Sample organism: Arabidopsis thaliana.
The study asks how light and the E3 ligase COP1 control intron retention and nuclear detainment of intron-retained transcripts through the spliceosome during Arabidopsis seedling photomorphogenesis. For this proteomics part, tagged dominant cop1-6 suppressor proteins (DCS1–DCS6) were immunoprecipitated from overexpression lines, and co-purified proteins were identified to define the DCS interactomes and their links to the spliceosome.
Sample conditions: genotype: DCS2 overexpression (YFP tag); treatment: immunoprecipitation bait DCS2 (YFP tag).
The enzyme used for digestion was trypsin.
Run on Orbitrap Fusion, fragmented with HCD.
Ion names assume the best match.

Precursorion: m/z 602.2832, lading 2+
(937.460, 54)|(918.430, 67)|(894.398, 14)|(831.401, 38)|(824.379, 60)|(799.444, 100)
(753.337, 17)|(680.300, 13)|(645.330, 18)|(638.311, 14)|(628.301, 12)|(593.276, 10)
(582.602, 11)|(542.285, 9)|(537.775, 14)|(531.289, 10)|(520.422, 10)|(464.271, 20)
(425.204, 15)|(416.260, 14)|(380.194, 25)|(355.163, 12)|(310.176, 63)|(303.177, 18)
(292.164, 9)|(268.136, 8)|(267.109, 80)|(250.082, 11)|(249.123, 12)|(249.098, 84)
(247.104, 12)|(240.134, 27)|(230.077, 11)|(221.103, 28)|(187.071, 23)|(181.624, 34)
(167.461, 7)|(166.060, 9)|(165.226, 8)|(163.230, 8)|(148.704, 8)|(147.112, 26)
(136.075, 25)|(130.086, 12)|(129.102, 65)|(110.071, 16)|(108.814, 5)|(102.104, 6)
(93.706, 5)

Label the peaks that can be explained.
y1 147.11, y2 310.18, y3 425.20, y5 638.31, y6 753.34, y7 824.38, y8 937.46, y9^2+ 537.78, b2 267.11, b3 380.19, b6 680.30, b8 894.40, y1-H2O 129.10, y1-NH3 130.09, y2-H2O 292.16, b2-H2O 249.10, p-H2O^2+ 593.28, internal AD 187.07, internal DN 230.08, imm. H 110.07, imm. Y 136.08

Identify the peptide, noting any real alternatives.
EHIADNVDYK (confidence 0.99)